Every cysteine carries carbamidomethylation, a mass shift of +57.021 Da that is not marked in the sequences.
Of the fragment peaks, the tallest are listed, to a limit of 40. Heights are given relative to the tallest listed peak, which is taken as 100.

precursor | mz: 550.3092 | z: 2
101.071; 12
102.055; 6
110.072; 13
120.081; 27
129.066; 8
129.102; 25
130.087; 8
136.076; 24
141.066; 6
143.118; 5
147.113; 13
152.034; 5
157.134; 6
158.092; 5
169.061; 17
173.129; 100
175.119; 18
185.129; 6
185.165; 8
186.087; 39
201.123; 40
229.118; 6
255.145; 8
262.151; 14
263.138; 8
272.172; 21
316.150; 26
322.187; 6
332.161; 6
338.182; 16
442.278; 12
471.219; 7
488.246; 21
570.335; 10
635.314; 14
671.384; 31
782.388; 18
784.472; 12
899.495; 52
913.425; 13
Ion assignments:
175.119 → y1 +R
272.172 → y2 +P
442.278 → y4 +GI
570.335 → y5 +Q
671.384 → y6 +T
784.472 → y7 +I
899.495 → y8 +D
201.123 → b2 +TV
316.150 → b3 +D
158.092 → y1-NH3
255.145 → y2-NH3
173.129 → a2
186.087 → internal QG
229.118 → internal DI
101.071 → immonium Q
Shortlist:
1) TVDITQGIPR: almost certain, 99%
Modified residues: none
Chemical formula: C47H82N14O16
Calculated monoisotopic mass: 1098.6033 Da
Backbone bonds with an ion: 7 of 9
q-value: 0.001
Taxon: Saccharomyces cerevisiae
Residues the ladder does not order: T1-V2, G7-I8

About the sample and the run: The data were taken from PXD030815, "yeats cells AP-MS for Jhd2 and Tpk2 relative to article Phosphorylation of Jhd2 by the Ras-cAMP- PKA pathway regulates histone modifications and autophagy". The sample comes from Saccharomyces cerevisiae. The study asks how glucose availability, via the Ras-cAMP-PKA pathway, regulates histone H3K4 trimethylation through phosphorylation of the demethylase Jhd2 by the PKA subunit Tpk2. Affinity purification-mass spectrometry of tagged Jhd2 and Tpk2 from yeast was used to find interacting proteins and to map Jhd2 phosphorylation sites (S321, S340). Sample conditions: material: affinity-purified protein complexes from cell lysate; medium: YPD rich medium; time: grown to OD600 1.0; extract: anti-FLAG or IgG bead affinity purification, on-bead trypsin digest. The protease used was trypsin. Spectra from Q Exactive HF, fragmentation method HCD.